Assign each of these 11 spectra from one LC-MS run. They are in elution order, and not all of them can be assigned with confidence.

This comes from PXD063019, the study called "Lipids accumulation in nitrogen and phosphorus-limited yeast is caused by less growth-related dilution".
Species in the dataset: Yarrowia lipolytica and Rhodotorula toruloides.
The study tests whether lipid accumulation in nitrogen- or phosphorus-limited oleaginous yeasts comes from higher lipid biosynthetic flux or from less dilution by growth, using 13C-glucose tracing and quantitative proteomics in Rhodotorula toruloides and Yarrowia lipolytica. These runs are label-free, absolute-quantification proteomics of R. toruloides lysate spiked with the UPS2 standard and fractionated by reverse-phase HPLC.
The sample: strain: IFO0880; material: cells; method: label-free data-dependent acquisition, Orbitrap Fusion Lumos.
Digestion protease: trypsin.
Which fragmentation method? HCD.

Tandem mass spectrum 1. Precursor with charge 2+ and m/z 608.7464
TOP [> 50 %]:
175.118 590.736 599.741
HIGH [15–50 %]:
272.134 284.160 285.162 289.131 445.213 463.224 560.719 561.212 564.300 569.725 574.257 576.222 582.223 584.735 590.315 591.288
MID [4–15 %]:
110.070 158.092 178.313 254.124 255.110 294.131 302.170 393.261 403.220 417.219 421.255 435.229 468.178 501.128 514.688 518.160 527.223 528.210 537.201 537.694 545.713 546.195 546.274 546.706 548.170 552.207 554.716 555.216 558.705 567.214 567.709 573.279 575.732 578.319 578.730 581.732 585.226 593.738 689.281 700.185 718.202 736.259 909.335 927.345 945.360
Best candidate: unknown

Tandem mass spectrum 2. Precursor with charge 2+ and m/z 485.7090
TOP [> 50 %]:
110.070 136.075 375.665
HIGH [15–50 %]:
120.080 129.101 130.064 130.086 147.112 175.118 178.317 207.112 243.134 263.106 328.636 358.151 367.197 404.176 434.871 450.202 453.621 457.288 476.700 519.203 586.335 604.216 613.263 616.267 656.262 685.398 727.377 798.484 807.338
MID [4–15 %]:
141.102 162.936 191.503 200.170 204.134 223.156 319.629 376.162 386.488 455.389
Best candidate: no reliable match

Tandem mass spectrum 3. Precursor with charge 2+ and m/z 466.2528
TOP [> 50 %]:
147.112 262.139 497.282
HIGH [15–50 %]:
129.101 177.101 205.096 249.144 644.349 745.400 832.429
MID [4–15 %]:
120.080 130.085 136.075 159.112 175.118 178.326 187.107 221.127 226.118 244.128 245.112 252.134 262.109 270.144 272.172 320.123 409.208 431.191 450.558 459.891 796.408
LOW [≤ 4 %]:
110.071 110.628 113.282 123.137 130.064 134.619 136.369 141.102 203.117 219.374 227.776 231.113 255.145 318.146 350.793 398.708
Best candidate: VSTFPQPR (probable)
Bonds covered: 6 of 7
Residues whose order the peaks leave open: P5-Q6
Explained peaks:
175.12 y1 +R
272.17 y2 +P
497.28 y4 +PQ
249.14 y4++
644.35 y5 +F
745.40 y6 +T
832.43 y7 +S
187.11 b2 +VS
255.15 y2-NH3
270.14 b3-H2O
159.11 a2
120.08 Imm-F

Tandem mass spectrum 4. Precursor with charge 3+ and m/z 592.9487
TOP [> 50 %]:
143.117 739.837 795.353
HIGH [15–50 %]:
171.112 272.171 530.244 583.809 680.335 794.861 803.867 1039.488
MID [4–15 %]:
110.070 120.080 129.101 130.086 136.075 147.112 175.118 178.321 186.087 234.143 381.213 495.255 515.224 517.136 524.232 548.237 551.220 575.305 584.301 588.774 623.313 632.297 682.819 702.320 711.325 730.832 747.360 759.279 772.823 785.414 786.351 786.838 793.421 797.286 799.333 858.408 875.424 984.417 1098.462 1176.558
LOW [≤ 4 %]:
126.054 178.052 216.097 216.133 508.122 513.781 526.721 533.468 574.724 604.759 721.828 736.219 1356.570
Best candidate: unassigned

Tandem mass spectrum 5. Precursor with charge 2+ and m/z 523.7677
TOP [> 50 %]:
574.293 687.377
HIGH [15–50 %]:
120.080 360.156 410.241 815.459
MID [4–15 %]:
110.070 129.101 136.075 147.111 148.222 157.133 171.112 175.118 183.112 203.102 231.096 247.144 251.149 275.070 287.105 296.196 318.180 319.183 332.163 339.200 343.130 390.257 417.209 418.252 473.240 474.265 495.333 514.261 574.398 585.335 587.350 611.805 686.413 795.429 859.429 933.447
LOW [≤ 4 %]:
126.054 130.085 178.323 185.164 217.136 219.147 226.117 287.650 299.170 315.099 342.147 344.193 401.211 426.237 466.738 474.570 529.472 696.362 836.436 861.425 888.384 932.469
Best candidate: not identified

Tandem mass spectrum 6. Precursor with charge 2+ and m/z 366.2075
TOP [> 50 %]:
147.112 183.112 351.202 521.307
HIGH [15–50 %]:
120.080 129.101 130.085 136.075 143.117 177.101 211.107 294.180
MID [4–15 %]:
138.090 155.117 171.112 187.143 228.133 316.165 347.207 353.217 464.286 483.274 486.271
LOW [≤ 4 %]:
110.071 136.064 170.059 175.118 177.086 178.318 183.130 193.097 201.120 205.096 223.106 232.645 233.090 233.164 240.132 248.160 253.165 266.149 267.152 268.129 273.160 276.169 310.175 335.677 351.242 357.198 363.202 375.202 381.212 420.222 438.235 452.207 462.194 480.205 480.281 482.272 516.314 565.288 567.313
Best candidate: unassigned

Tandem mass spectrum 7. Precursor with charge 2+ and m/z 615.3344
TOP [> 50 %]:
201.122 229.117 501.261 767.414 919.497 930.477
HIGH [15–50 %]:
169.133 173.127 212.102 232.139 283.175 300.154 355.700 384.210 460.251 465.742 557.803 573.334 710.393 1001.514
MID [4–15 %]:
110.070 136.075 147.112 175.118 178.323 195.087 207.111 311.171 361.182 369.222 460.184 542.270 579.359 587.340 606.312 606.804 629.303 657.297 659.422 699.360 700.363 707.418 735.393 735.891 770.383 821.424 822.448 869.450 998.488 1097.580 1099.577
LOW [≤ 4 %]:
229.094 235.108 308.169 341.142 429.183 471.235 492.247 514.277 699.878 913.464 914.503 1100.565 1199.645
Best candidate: DIWGGKIVEGR (favoured)
Explained peaks:
175.12 y1 +R
232.14 y2 +G
361.18 y3 +E
460.25 y4 +V
573.33 y5 +I
229.12 b2 +DI
201.12 a2

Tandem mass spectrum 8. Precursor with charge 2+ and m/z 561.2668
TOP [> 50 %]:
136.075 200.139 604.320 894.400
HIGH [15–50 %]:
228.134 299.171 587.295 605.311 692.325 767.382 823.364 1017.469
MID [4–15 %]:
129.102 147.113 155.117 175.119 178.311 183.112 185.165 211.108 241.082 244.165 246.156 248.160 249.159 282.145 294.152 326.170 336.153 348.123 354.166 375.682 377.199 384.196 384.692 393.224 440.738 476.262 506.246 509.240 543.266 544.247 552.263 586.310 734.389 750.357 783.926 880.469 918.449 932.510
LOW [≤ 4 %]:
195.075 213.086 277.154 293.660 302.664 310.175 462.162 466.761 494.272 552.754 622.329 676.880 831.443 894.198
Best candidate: NLAMWEETK (secure)
Bonds covered: 7 of 8
Residues whose order the peaks leave open: N1-L2
Explained peaks:
147.11 y1 +K
248.16 y2 +T
377.20 y3 +E
506.25 y4 +E
692.33 y5 +W
823.36 y6 +M
894.40 y7 +A
228.13 b2 +NL
299.17 b3 +A
129.10 y1-H2O
211.11 b2-NH3
282.15 b3-NH3
200.14 a2
552.26 prec-H2O++
552.75 prec-NH3++

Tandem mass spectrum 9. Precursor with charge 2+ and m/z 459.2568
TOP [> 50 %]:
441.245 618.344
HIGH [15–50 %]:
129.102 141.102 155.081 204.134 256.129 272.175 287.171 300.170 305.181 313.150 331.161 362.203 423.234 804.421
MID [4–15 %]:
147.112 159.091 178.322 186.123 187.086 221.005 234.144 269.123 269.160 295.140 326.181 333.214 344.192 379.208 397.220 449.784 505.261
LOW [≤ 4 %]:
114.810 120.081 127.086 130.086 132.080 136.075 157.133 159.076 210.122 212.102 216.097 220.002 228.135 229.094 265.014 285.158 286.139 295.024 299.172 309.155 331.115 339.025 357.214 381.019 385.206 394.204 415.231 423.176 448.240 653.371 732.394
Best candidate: IWLGDVSK (secure)
Bonds covered: 7 of 7
Residues whose order the peaks leave open: none
Explained peaks:
147.11 y1 +K
234.14 y2 +S
333.21 y3 +V
448.24 y4 +D
505.26 y5 +G
618.34 y6 +L
804.42 y7 +W
300.17 b2 +IW
129.10 y1-H2O
130.09 y1-NH3
394.20 y7-NH3++
272.18 a2
286.14 int. LGD
385.21 int. LGDV
159.09 Imm-W

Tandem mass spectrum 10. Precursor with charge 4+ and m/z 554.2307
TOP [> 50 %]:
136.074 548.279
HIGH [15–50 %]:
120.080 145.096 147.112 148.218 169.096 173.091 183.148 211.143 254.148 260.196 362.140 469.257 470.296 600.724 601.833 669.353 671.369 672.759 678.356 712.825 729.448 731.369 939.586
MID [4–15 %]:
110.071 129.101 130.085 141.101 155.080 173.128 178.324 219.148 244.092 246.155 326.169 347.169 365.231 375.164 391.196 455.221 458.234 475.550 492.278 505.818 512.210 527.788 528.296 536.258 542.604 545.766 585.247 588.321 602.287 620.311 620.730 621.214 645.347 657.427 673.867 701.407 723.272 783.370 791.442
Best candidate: no confident match

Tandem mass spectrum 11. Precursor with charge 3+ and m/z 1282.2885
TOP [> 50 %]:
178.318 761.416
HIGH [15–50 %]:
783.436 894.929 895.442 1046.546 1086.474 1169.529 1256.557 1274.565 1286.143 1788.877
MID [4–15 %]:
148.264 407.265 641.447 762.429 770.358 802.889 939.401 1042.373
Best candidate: ADLESHQSAFTSPPVLTFQPSPSADSTPSTPPLSYGK (uncertain)
Explained peaks:
761.42 y7
1046.55 y10 +PST
802.89 y16++
894.93 y18++ +PS
1286.14 y25++
939.40 b9
1086.47 b10 +F
1274.57 b12 +TS
1169.53 b11-H2O
1256.56 b12-H2O
407.27 int. PPVL